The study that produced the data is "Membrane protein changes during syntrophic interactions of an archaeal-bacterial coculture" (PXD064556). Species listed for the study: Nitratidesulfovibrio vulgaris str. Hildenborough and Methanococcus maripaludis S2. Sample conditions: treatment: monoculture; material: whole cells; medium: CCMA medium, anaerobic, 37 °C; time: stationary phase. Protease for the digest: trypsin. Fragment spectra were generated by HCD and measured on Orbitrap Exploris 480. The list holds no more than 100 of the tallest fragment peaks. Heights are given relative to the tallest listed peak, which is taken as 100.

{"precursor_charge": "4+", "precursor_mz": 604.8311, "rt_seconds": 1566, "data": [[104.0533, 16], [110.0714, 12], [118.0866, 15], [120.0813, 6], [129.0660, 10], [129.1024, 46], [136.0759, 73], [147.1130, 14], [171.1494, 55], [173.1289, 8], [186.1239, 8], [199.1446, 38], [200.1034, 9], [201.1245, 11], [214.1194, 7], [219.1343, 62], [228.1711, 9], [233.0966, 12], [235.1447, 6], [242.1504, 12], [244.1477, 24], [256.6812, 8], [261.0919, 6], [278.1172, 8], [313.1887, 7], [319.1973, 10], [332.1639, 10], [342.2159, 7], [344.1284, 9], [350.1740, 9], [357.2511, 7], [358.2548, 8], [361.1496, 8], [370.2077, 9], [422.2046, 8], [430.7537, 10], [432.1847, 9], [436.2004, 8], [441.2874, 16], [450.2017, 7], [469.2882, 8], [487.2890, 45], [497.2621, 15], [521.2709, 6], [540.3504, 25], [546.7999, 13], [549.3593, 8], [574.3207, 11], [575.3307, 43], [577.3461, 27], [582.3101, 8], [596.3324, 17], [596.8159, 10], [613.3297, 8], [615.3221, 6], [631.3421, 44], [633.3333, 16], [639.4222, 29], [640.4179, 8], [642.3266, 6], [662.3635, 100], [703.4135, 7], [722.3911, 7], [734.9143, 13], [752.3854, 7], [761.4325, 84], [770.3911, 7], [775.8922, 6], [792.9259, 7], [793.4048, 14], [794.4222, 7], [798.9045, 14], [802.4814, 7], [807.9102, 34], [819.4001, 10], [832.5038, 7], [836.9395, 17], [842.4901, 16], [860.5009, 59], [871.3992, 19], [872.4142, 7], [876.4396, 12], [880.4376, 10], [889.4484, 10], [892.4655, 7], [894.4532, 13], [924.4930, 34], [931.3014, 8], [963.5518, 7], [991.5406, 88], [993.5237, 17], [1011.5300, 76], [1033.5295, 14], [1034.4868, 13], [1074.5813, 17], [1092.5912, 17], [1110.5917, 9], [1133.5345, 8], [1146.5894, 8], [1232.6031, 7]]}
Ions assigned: 147.1130 is y1 +K; 319.1973 is y3 +TA; 487.2890 is y5 +PA; 244.1477 is y5 2+; 574.3207 is y6 +S; 631.3421 is y7 +G; 1033.5295 is y11; 1146.5894 is y12 +L; 642.3266 is y13 2+ +H; 807.9102 is y16 2+ +PYA; 889.4484 is y17 2+ +Y; 228.1711 is b2 +VK; 342.2159 is b3 +N; 441.2874 is b4 +V; 540.3504 is b5 +V; 639.4222 is b6 +V; 802.4814 is b7 +Y; 836.9395 is b15 2+; 129.1024 is y1-H2O; 201.1245 is y2-NH3; 235.1447 is y5-H2O 2+; 613.3297 is y7-H2O; 633.3333 is y13-H2O 2+; 798.9045 is y16-H2O 2+; 880.4376 is y17-H2O 2+; 313.1887 is NVV internal; 332.1639 is PYA internal; 110.0714 is imm. H; 136.0759 is imm. Y
First choice: VKNVVVYPYAHLSSDLGSPATAK
Est. probability: 99%
Other contenders: none
Modifications: none
Calculated mass: 2415.2798 Da
Backbone bonds with an ion: 15 of 22
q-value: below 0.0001
Protein: Threonine--tRNA ligase (thrS, Q6M057)
Position in protein: 70-92
Observed mass: 2415.295 Da
Residues whose order the peaks leave open: V1-K2, P8-A10, S13-D15, P19-A20, T21-A22
Another precursor seems to contribute: AGASYVSPFVGR (2+), giving 129.0660 is b2; 200.1034 is b3; 450.2017 is b5; 575.3307 is y5; 662.3635 is y6; 761.4325 is y7; 924.4930 is y8; 1011.5300 is y9